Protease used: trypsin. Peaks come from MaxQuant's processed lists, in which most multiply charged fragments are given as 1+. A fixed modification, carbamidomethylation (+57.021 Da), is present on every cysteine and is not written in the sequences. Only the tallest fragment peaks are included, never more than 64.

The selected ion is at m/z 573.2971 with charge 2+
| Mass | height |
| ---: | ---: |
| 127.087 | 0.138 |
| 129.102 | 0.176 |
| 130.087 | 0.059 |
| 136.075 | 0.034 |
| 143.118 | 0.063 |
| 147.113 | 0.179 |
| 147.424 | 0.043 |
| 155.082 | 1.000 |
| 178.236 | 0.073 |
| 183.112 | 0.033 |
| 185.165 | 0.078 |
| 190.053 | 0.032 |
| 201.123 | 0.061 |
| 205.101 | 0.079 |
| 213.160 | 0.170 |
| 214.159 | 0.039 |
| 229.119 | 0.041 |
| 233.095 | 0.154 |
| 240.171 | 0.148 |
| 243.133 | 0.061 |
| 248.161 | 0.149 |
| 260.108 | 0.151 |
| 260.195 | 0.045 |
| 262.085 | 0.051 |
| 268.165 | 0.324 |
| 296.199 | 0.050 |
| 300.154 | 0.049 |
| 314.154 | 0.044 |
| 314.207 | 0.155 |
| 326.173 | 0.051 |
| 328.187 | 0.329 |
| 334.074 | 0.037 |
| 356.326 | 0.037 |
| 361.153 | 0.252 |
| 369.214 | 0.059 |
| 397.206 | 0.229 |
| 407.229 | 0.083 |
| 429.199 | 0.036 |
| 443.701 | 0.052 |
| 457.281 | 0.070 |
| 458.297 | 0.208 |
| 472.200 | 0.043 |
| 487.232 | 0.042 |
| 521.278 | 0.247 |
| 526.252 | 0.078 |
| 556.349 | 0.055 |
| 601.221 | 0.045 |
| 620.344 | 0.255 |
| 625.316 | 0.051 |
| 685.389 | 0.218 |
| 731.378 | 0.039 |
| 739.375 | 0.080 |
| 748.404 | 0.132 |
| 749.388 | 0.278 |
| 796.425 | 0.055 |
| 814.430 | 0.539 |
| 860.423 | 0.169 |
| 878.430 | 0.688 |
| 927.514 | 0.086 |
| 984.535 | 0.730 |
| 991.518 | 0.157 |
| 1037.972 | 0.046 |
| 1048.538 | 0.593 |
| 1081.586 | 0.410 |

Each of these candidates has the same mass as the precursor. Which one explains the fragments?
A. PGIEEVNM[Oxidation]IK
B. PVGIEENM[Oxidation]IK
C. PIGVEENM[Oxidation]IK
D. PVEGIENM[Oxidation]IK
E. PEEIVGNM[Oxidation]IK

Answer: A
The b and y ion matches total 15 for A, 7 for B, 9 for C, 8 for D and 7 for E.

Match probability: 0.99
Assignments: a2 at 127.087; y1-H2O at 129.102; y1-NH3 at 130.087; y1 at 147.113; b2 at 155.082; int(EV-CO) at 201.123; int(EV) at 229.119; a3 at 240.171; int(IE) at 243.133; y2 at 260.195; int(NM[Oxidation]) at 262.085; b3 at 268.165; int(GIE) at 300.154; int(VNM[Oxidation]) at 361.153; a4 at 369.214; b4 at 397.206; y3 at 407.229; int(GIEE) at 429.199; y4-CH4SO at 457.281; y4 at 521.278; b5 at 526.252; y5-CH4SO at 556.349; y5 at 620.344; b6 at 625.316; y6-CH4SO at 685.389; y6-H2O at 731.378; b7 at 739.375; y6 at 749.388; y7-CH4SO at 814.430; y7-H2O at 860.423; y7 at 878.430; y8-CH4SO at 927.514; y9-CH4SO at 984.535; y8 at 991.518; y9 at 1048.538